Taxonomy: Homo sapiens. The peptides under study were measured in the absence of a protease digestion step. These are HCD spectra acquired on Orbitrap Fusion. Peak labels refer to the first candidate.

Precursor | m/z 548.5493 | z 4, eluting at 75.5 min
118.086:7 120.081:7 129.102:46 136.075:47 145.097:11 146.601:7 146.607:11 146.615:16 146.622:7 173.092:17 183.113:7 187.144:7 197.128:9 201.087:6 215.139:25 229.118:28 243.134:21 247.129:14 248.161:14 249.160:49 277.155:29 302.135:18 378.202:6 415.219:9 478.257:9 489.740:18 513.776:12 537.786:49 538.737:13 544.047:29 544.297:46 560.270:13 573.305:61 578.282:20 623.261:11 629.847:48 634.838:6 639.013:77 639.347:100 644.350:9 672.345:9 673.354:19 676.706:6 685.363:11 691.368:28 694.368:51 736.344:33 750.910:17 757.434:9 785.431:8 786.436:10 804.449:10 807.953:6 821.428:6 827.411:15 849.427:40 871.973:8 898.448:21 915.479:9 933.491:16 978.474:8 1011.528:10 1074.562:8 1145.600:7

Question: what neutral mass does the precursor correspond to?
Take the m/z, subtract 1.00728, multiply what remains by 4, and you get 2190.168 Da.

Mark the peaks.
248.16 = y2, 1074.56 = y10, 537.79 = y10++, 1145.60 = y11, 573.31 = y11++, 629.85 = y12++, 694.37 = y13++, 750.91 = y14++, 871.97 = y16++, 639.01 = y18+++, 676.71 = y19+++, 277.16 = b2, 378.20 = b3, 578.28 = b5, 691.37 = b6, 804.45 = b7, 933.49 = b8, 685.36 = y13-H2O++, 560.27 = b5-H2O, 673.35 = b6-H2O, 786.44 = b7-H2O, 915.48 = b8-H2O, 249.16 = a2, 544.05 = precursor-H2O++++, 544.30 = precursor-NH3++++, 145.10 = int TA-CO, 173.09 = int TA, 187.14 = int LT-CO, 197.13 = int LT-H2O, 201.09 = int AE, 215.14 = int LT, 243.13 = int EI, 302.14 = int TAE, 415.22 = int LTAE, 136.08 = immonium Y, 639.35 = y18+++ isotope

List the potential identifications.
  YLTAEILELAGNAARDNKKT, 99%

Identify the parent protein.
Histone H2A type 1-B/E (H2AC4, P04908), residues 58 to 77; number of other genes with the same peptide: 11.

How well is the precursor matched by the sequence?
The theoretical value, m/z 548.5484, yields a relative error of +1.7 ppm.

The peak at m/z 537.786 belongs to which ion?
m/z 537.786 is y10++: the last 10 residues (GNAARDNKKT), charge 2+.

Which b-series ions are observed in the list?
b2, b3, b5, b6, b7 and b8.